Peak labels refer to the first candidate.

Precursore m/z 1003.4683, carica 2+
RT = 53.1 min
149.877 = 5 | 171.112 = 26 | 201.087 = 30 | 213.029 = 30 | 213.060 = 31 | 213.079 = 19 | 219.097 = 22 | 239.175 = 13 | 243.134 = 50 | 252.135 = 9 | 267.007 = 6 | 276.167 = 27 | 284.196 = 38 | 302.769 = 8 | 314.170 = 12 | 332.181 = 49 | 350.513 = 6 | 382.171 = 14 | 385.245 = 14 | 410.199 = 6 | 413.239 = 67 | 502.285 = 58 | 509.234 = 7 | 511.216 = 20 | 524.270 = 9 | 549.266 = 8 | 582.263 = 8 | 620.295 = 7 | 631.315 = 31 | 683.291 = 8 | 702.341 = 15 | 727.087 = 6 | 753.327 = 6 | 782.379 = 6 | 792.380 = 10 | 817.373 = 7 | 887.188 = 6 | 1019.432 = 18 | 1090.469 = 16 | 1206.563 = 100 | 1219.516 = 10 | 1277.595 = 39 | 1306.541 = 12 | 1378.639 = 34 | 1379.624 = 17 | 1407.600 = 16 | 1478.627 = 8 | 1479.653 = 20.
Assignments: {"b2": 201.09, "y2": 276.17, "b6-H2O": 509.23, "y5": 549.27, "y6": 620.30, "b9-H2O": 782.38, "y8": 792.38, "y12": 1206.56, "y13": 1277.60, "y14": 1378.64}
Best match: EATGPATTAPTTDATAGTDTR
Est. probability: 90%
Alternative assignments: nothing close
Calculated mass: 2004.9236 Da
Precursor error: -0.8 ppm
Share of listed intensity explained: 27%
Bonds covered: 8 of 20
Protein: Senescence domain-containing protein (CHLRE_04g217930v5, A0A2K3DTH6)
Residues the ladder does not order: E1-A2, T3-T7, P10-D13, A14-T15, G17-D19, T20-R21

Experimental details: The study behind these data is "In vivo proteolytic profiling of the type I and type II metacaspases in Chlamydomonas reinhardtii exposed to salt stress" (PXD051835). The sample comes from Chlamydomonas reinhardtii. Recorded for this sample: material: cells; extract: N-terminal peptides enriched by strong cation exchange; mix: wild type (light label) and metacaspase mutant (heavy label). Proteins were subjected to digestion with trypsin. Measured on Q Exactive HF (HCD).